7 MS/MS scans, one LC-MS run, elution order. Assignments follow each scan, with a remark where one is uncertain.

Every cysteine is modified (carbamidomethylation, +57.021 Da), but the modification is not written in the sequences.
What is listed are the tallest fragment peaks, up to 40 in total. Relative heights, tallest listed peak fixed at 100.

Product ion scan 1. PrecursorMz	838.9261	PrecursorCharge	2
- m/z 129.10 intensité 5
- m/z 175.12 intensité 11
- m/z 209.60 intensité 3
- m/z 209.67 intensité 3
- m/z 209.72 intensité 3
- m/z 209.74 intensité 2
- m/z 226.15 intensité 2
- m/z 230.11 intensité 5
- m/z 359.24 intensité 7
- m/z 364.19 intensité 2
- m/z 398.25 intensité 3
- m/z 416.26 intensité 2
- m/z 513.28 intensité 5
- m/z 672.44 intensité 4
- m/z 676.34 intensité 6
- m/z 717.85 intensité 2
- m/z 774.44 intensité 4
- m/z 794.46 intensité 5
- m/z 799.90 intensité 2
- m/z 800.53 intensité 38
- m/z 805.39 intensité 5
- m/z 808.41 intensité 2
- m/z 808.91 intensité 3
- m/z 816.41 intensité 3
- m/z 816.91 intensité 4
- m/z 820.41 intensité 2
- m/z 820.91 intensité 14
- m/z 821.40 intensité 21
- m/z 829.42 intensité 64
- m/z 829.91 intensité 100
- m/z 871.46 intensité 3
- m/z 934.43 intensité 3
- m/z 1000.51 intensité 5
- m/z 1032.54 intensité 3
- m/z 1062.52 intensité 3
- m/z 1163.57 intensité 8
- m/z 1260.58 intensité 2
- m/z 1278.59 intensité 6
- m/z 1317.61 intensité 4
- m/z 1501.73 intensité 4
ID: QLRDTKEEMGELAR isolated at M+1, 0.99
Cleavages seen: 9 of 13; Neutral mass: 1675.838 Da (M+1 peak); Order not fixed by the main ion series: Q1-L2, M9-E11, L12-A13
What each peak is: 175.12 is y1; 359.24 is y3; 398.25 is b3; 513.28 is b4; 676.34 is y6; 717.85 is y12(2+); 805.39 is y7; 829.42 is prec-18(2+); 829.91 is prec-17(2+); 871.46 is b7; 934.43 is y8; 1000.51 is b8; 1062.52 is y9; 1163.57 is y10; 1260.58 is y11-18; 1278.59 is y11; 1317.61 is b11; 1501.73 is b13

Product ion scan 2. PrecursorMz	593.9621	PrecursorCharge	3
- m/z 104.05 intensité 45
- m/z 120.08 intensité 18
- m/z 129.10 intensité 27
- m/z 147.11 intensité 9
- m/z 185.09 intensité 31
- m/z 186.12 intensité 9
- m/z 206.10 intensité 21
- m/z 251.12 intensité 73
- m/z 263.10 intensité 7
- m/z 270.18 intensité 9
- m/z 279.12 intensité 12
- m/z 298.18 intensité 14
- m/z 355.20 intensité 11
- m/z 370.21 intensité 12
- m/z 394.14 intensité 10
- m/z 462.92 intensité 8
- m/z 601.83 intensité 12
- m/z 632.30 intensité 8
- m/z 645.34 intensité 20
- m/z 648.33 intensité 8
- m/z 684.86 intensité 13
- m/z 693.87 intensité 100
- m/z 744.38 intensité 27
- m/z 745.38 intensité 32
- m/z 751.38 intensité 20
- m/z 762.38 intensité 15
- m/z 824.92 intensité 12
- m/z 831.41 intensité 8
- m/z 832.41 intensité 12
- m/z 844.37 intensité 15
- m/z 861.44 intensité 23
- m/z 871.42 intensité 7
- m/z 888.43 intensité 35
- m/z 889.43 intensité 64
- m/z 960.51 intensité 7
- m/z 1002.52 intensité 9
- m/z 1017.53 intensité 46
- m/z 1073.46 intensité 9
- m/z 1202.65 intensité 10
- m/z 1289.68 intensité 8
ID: MFDPSGKGVVNKD(-18.01)EFK, 0.75 or MFDPSGKGVVNKDE(-18.01)FK, 0.10 or none of these, 0.15
Neutral mass: 1778.864 Da
What each peak is under the best match: 104.05 is immonium M; 120.08 is immonium F; 129.10 is y1-18; 147.11 is y1; 185.09 is PS internal; 186.12 is GK internal; 251.12 is a2; 263.10 is FD internal; 279.12 is b2; 370.21 is PSGK internal; 394.14 is b3; 462.92 is y13(3+); 601.83 is y11(2+); 645.34 is y12(2+); 648.33 is y5; 684.86 is y13-18(2+); 693.87 is y13(2+); 751.38 is y14(2+); 762.38 is y6; 824.92 is y15(2+); 861.44 is y7; 960.51 is y8; 1017.53 is y9; 1202.65 is y11; 1289.68 is y12

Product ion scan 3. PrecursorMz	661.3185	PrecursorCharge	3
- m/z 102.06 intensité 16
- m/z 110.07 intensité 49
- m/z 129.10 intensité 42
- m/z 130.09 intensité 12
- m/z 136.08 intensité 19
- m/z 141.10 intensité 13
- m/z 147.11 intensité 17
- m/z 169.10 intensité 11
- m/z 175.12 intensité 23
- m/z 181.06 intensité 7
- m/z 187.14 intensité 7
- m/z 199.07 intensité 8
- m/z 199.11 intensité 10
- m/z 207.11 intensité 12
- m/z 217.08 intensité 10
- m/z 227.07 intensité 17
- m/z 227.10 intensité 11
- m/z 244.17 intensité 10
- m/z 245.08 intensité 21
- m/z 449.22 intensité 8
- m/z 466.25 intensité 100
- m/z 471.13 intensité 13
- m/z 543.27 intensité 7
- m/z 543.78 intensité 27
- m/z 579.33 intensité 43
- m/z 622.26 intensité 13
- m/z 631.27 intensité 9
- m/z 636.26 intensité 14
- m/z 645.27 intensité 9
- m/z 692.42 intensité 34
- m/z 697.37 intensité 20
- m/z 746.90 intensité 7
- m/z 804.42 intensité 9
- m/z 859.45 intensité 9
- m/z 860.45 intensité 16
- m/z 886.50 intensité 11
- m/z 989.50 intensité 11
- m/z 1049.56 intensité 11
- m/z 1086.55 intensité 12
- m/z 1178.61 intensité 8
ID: EDEDVSKEYGHLLPGHR isolated at M+1, 0.99
Cleavages seen: 11 of 16; Neutral mass: 1980.934 Da (M+1 peak); Order not fixed by the main ion series: E1-D2, S6-K7, G10-H11, P14-H16
What each peak is: 102.06 is a1; 110.07 is immonium H; 136.08 is immonium Y; 175.12 is y1; 217.08 is a2; 227.07 is b2-18; 245.08 is b2; 449.22 is y4-17; 466.25 is y4; 471.13 is b4-18; 579.33 is y5; 636.26 is b11-18(2+); 645.27 is b11(2+); 692.42 is y6; 697.37 is y12(2+); 746.90 is y13(2+); 804.42 is y14(2+); 886.50 is y8; 1049.56 is y9; 1178.61 is y10

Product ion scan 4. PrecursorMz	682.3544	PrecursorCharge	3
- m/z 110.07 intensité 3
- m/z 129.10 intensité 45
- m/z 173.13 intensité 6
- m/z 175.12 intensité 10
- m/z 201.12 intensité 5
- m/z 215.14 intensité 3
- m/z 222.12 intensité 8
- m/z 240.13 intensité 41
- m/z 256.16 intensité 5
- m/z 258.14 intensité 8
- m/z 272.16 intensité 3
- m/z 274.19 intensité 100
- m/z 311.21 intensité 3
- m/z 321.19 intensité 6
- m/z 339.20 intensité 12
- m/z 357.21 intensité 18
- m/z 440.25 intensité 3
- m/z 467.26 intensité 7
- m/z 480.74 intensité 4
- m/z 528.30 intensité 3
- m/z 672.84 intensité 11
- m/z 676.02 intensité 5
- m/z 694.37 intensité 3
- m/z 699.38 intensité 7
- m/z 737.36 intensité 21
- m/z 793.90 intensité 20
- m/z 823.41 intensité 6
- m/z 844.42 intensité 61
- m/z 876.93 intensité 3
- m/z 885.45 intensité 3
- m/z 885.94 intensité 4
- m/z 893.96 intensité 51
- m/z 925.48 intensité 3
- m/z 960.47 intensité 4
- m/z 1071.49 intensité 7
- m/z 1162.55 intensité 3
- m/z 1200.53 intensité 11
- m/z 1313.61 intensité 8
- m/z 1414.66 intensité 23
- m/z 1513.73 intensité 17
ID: EKVTLECELSRPNVDVR isolated at M+1, 0.99
Cleavages seen: 9 of 16; Neutral mass: 2044.041 Da (M+1 peak); Order not fixed by the main ion series: E1-K2, C7-E8, L9-R11, P12-D15
What each peak is: 173.13 is VT-28 internal; 175.12 is y1; 201.12 is VT internal; 215.14 is TL internal; 240.13 is b2-18; 258.14 is b2; 274.19 is y2; 339.20 is b3-18; 357.21 is b3; 440.25 is b4-18; 528.30 is y9(2+); 672.84 is y11(2+); 676.02 is prec-18(3+); 699.38 is y6; 737.36 is y12(2+); 793.90 is y13(2+); 844.42 is y14(2+); 876.93 is b15-18(2+); 885.94 is b15(2+); 893.96 is y15(2+); 925.48 is y8-17

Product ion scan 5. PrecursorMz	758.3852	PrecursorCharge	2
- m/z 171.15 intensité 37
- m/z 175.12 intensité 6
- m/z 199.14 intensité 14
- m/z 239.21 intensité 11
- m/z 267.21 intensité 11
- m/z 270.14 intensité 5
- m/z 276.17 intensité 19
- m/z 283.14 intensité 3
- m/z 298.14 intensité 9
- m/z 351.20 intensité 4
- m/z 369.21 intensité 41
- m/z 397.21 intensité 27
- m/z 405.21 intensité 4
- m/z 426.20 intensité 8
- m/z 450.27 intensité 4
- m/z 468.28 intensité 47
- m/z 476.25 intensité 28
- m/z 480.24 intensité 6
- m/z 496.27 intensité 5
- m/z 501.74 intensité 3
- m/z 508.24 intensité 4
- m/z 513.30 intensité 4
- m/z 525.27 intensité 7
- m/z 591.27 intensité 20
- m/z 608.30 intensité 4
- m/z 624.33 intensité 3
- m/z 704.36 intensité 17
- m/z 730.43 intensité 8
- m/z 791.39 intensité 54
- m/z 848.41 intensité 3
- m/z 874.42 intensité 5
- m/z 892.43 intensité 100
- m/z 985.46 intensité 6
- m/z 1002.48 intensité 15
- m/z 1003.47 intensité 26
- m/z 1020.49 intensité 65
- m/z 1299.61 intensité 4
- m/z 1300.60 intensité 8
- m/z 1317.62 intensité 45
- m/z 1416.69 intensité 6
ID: VVD(-18.01)SLQTSLDAETR, 0.75 or VVDS(-18.01)LQTSLDAETR, 0.10
Neutral mass: 1514.756 Da
What each peak is under the best match: 171.15 is a2; 175.12 is y1; 199.14 is b2; 276.17 is y2; 298.14 is D(-18.01)SL internal; 397.21 is VD(-18.01)SL internal; 405.21 is y3; 426.20 is D(-18.01)SLQ internal; 468.28 is a5; 476.25 is y4; 496.27 is b5; 501.74 is y9-18(2+); 591.27 is y5; 624.33 is b6; 704.36 is y6; 791.39 is y7; 874.42 is y8-18; 892.43 is y8; 1002.48 is y9-18; 1003.47 is y9-17; 1020.49 is y9; 1299.61 is y12-18; 1300.60 is y12-17; 1317.62 is y12; 1416.69 is y13

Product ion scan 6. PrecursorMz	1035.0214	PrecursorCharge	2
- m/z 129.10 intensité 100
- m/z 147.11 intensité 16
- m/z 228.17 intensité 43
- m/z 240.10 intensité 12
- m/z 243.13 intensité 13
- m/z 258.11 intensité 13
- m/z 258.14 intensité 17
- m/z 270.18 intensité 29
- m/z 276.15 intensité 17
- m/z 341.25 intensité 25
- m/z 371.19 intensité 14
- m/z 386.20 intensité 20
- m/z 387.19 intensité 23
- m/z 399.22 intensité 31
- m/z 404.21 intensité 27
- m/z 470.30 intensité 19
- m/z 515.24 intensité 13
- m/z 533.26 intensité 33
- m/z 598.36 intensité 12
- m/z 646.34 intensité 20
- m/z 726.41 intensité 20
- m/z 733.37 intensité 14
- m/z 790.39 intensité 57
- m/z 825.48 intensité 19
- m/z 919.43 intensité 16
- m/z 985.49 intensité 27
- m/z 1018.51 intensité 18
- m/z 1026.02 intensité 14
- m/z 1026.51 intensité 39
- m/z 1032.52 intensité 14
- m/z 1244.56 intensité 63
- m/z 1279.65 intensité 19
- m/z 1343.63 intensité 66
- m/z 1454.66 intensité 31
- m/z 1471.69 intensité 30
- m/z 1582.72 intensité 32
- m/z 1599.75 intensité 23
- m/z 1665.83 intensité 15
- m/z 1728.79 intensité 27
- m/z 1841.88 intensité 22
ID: VKLEQQVD(-18.01)DLEGSLEQEK, 0.45 or VKLEQQVDD(-18.01)LEGSLEQEK, 0.45
Neutral mass: 2068.028 Da
What each peak is under the best match: 129.10 is y1-18; 147.11 is y1; 228.17 is b2; 240.10 is EQ-18 internal; 243.13 is LE internal; 258.11 is EQ internal; 258.14 is y2-18; 276.15 is y2; 341.25 is b3; 371.19 is LEQ internal; 386.20 is y3-18; 387.19 is y3-17; 404.21 is y3; 470.30 is b4; 515.24 is y4-18; 533.26 is y4; 598.36 is b5; 646.34 is y5; 726.41 is b6; 733.37 is y6; 790.39 is y7; 825.48 is b7; 919.43 is y8; 985.49 is y17(2+); 1026.02 is prec-18(2+); 1026.51 is prec-17(2+); 1032.52 is y9; 1244.56 is y11; 1279.65 is b11; 1343.63 is y12; 1454.66 is y13-17; 1471.69 is y13; 1582.72 is y14-17; 1599.75 is y14; 1665.83 is b15; 1728.79 is y15; 1841.88 is y16

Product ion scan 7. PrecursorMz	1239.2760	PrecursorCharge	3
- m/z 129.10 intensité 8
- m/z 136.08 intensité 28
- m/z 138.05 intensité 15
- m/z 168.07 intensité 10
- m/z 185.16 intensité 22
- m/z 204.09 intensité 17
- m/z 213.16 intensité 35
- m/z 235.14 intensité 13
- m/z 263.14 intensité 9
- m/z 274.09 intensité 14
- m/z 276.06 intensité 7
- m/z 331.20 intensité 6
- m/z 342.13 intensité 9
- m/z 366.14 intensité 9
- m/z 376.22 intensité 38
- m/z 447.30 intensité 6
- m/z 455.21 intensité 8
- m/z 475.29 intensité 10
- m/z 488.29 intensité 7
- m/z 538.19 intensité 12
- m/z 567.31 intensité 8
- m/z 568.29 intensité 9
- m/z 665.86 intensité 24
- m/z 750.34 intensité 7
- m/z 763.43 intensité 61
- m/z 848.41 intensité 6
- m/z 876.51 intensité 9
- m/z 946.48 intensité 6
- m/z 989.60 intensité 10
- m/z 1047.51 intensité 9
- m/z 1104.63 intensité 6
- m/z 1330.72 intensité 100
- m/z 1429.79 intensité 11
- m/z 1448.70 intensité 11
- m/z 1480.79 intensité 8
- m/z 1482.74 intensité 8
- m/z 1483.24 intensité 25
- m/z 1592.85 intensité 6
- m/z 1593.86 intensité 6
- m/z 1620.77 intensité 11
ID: LVYVCDPVLGDKWDGEGSMYVPEDLLPVYKEK isolated at M+2, 0.90
Cleavages seen: 13 of 31; Neutral mass: 3714.806 Da (M+2 peak); Order not fixed by the main ion series: L1-V2, C5-D6, P7-V8, L9-M19, P22-E23, P27-V28, Y29-K32
What each peak is: 129.10 is y1-18; 136.08 is immonium Y; 185.16 is a2; 213.16 is b2; 235.14 is VY-28 internal; 263.14 is VY internal; 276.06 is CD internal; 342.13 is PED internal; 376.22 is b3; 447.30 is a4; 455.21 is PEDL internal; 475.29 is b4; 488.29 is PVYK internal; 538.19 is YVCD internal; 567.31 is y4; 568.29 is PEDLL internal; 665.86 is y11(2+); 750.34 is b6; 763.43 is y6; 876.51 is y7; 946.48 is b8; 989.60 is y8; 1104.63 is y9; 1330.72 is y11; 1429.79 is y12; 1482.74 is y26(2+); 1483.24 is y26(2+) 13C; 1592.85 is y13; 1593.86 is y13 13C

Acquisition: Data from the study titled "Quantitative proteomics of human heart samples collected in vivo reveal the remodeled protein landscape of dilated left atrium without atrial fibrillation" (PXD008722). The origin of the sample is Homo sapiens. The protease used was trypsin. Which instrument and fragmentation? Q Exactive and HCD.